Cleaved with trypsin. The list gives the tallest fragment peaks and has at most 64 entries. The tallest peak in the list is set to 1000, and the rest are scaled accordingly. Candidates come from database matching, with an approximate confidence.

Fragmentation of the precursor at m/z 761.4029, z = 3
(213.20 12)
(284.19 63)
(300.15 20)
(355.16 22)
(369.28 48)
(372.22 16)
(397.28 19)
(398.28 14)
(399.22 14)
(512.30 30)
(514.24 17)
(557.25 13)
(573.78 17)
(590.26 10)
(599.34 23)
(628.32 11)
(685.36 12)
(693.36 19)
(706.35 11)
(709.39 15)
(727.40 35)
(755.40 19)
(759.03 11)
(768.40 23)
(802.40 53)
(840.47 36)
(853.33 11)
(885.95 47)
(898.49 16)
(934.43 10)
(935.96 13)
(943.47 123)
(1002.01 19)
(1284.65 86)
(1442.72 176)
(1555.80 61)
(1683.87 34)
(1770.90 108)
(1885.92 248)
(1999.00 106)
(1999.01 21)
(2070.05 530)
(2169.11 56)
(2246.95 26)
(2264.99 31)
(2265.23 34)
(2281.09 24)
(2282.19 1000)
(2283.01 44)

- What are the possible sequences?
  LVAIDSQLGTPAEGKPFGEGPAK
Certainty: high, 99%
Also possible: none close

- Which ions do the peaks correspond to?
  - 284.19: b3
- 300.15: int(AID)
- 355.16: int(PAEG)
- 372.22: y4
- 397.28: b4
- 399.22: int(VAID)
- 512.30: b5
- 599.34: b6
- 693.36: y14++
- 709.39: b7-H2O
- 727.40: b7
- 755.40: parent-H2O+++
- 802.40: y8
- 840.47: b8
- 885.95: y18++
- 943.47: y19++
- 1284.65: y13
- 1442.72: y15
- 1555.80: y16
- 1683.87: y17
- 1770.90: y18
- 1885.92: y19
- 1999.01: y20
- 2070.05: y21
- 2169.11: y22
- 2282.19: parent

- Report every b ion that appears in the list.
  b3, b4, b5, b6, b7 and b8.